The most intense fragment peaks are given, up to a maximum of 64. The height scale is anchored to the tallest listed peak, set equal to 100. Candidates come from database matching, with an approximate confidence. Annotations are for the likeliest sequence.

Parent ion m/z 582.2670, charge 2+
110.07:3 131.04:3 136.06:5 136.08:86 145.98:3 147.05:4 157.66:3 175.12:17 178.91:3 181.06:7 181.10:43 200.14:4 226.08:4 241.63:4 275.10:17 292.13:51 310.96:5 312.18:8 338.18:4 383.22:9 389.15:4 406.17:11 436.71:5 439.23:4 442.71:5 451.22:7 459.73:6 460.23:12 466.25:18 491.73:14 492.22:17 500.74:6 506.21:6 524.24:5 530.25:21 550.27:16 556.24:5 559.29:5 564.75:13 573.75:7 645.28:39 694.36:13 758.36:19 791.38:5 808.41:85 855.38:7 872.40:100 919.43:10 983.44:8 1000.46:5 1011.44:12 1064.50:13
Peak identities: {"y1 +R": 175.12, "y2 +H": 312.18, "y3 +A": 383.22, "y4 +M[Oxidation]": 530.25, "y5 +D": 645.28, "y6 +L": 758.36, "y7 +N": 872.40, "y7(2+)": 436.71, "y8 +Q": 1000.46, "y8(2+)": 500.74, "b2 +YQ": 292.13, "b3 +N": 406.17, "y4-CH4SO": 466.25, "y6-CH4SO": 694.36, "y7-CH4SO": 808.41, "y7-NH3": 855.38, "y8-NH3": 983.44, "y8-H2O(2+)": 491.73, "y8-NH3(2+)": 492.22, "b2-NH3": 275.10, "b3-NH3": 389.15, "precursor-CH4SO(2+)": 550.27, "precursor-NH3(2+)": 573.75, "imm. H": 110.07, "imm. Y": 136.08}
Rank 1: YQNLDM[Oxidation]AHR, probability 0.99
Modified residues: oxidation on M6; Theoretical neutral mass: 1162.5189 Da; Error: +0.4 ppm; Backbone bonds with an ion: 8 of 8; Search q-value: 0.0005; Residues whose order the peaks leave open: none

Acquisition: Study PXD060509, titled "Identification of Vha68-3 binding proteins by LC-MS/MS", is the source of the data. Sample organism: Drosophila melanogaster. Recorded for this sample: strain: S2 cell line; material: cells; extract: anti-HA immunoprecipitate, in-gel digest. Cleaved with trypsin. What were the spectra measured on? Orbitrap Fusion Lumos. Fragments with a clear isotope pattern were recalculated as singly charged ions.